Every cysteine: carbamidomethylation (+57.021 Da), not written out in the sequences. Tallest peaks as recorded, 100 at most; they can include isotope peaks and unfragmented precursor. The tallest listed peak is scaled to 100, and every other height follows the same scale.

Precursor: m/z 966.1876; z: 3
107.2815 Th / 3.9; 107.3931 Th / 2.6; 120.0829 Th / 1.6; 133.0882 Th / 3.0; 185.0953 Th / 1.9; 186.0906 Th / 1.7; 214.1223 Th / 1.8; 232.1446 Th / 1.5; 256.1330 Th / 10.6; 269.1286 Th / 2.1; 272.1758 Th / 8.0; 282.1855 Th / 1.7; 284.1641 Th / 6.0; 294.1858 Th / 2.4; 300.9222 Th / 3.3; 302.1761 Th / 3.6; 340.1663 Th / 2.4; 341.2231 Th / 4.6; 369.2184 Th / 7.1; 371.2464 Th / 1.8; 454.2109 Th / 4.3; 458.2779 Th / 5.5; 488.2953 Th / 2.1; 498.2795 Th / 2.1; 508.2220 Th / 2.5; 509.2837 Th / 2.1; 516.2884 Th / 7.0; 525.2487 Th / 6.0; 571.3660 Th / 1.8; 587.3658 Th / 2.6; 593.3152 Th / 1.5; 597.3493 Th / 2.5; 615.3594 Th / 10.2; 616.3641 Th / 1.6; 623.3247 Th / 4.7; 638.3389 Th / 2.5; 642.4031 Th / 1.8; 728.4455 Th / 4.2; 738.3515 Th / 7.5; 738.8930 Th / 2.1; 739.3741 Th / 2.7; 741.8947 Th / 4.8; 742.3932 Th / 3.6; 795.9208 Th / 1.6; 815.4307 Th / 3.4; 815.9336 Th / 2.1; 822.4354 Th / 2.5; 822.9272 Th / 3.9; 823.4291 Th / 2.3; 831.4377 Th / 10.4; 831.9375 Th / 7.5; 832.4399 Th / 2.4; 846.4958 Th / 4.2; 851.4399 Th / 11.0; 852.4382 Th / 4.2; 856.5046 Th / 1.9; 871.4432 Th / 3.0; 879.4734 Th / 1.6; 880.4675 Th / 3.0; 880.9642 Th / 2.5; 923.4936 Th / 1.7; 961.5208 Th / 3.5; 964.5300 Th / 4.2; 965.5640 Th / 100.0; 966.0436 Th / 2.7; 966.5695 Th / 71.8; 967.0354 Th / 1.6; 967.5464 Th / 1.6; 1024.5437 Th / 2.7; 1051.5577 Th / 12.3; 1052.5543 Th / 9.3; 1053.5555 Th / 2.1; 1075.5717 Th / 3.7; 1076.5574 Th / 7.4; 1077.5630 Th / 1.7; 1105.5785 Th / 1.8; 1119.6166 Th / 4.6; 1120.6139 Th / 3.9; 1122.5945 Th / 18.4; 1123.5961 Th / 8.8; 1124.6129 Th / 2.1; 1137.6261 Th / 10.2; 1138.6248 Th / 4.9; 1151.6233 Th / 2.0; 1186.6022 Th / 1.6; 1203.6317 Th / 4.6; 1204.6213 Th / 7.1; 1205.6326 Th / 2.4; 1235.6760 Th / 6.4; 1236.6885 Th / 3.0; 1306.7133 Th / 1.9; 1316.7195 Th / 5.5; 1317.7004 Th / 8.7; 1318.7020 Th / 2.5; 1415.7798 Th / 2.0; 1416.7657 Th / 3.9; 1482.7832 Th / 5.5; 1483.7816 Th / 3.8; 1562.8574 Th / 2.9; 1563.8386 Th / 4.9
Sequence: VNNTLIMHTLPGNANAIASLIDNSQFK
How sure: high
Chemical formula: C126H206N36O40S
Mass error: +17.1 ppm
Matched intensity: 32%
Cleavages seen: 15 of 26
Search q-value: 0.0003
Species: Brochothrix thermosphacta
Explained peaks: imm(F) at 120.0829, b2+ at 214.1223, internal PGN at 269.1286, y2+ at 294.1858, internal PGNA at 340.1663, internal TLPG at 369.2184, internal PGNAN at 454.2109, y4+ at 509.2837, internal PGNANA at 525.2487, y5+ at 623.3247, y6+ at 738.3515, b14++ at 738.8930, b15++ at 795.9208, b16-H2O++ at 822.4354, b16-NH3++ at 822.9272, b16-NH3++ 13C at 823.4291, b16++ at 831.4377, b16++ 13C at 831.9375, b16++ 13C2 at 832.4399, y7+ at 851.4399, y7+ 13C at 852.4382, b17-NH3++ at 879.4734, y17++ at 880.4675, y17++ 13C at 880.9642, b8+ at 923.4936, y8+ at 964.5300, b9+ at 1024.5437, y9+ at 1051.5577, y10-NH3+ at 1105.5785, b10-H2O+ at 1119.6166, b10-H2O+ 13C at 1120.6139, y10+ at 1122.5945, y10+ 13C at 1123.5961, b10+ at 1137.6261, b10+ 13C at 1138.6248, y11+ at 1235.6760, y11+ 13C at 1236.6885, y12+ at 1306.7133
Apparently also in the isolation window: STIFPSFVGTTIAVYDGR, charge 2, m/z 966.01; its peaks: y2+ at 232.1446, b3+ at 302.1761, y10+ at 1052.5543, y11+ at 1151.6233, y14+ at 1482.7832

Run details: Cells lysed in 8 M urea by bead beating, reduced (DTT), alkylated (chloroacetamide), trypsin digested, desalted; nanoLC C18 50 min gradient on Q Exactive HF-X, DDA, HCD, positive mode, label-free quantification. The sample: material: bacterial cells; medium: meat simulation medium; time: exponential growth phase. Digest: trypsin. Instrument: Q Exactive HF-X, HCD.